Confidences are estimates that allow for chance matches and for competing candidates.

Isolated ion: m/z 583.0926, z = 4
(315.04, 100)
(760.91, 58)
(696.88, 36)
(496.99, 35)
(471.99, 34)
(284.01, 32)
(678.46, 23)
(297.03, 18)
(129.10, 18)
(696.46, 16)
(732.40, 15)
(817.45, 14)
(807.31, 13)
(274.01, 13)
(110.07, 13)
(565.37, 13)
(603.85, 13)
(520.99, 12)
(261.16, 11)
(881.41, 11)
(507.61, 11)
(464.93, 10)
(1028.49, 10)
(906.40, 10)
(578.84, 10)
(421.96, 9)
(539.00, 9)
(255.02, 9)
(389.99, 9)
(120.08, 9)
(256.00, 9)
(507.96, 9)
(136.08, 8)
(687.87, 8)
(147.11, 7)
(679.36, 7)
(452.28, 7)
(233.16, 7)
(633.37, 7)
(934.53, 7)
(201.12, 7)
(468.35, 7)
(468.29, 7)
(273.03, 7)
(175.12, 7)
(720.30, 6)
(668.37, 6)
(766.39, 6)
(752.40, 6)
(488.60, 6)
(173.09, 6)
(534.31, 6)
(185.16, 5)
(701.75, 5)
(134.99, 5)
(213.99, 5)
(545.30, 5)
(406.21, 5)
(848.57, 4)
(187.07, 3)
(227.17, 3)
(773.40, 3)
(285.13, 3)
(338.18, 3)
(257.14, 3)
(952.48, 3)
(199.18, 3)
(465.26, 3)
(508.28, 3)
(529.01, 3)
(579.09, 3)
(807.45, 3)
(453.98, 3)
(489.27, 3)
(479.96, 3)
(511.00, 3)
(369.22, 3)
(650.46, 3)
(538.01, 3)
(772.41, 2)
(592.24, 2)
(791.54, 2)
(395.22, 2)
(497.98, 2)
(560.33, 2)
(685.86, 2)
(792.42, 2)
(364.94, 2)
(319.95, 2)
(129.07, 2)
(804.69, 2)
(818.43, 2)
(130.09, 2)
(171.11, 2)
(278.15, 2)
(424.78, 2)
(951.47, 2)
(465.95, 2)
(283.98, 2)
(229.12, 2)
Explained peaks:
m/z 129.10: y1-H2O
m/z 130.09: y1-NH3
m/z 147.11: y1
m/z 201.12: a2
m/z 229.12: b2
m/z 278.15: y2
m/z 406.21: y3
m/z 424.78: b8-H2O++
m/z 452.28: b4-H2O
m/z 468.35: internal KLLL
m/z 488.60: y14+++
m/z 507.61: y15+++
m/z 534.31: y4
m/z 545.30: y16+++
m/z 560.33: y10++
m/z 565.37: b5-H2O
m/z 578.84: precursor-NH3++++
m/z 579.09: precursor-NH3++++ 13C
m/z 603.85: y11++
m/z 633.37: y5
m/z 668.37: y12++
m/z 678.46: b6-H2O
m/z 687.87: y13-H2O++
m/z 696.46: b6
m/z 696.88: y13++
m/z 732.40: y14++
m/z 752.40: y15-NH3++
m/z 760.91: y15++
m/z 791.54: b7-H2O
m/z 817.45: y16++
m/z 934.53: y8
Peptide call: EVKLLLLGAGESGKSTIVKQMK
Confidence: 99%
PTMs: none
Chemical formula: C103H185N27O31S
Calculated monoisotopic mass: 2328.3451 Da
Error: -1.6 ppm
Explained intensity: 37%
Neutral mass: 2328.341 Da
Order taken from the database: E1-V2, K3-L6, G13-K14, S15-I17

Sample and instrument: The sample was taken from Homo sapiens. Protein cleavage by trypsin. The peptide ions were fragmented by HCD.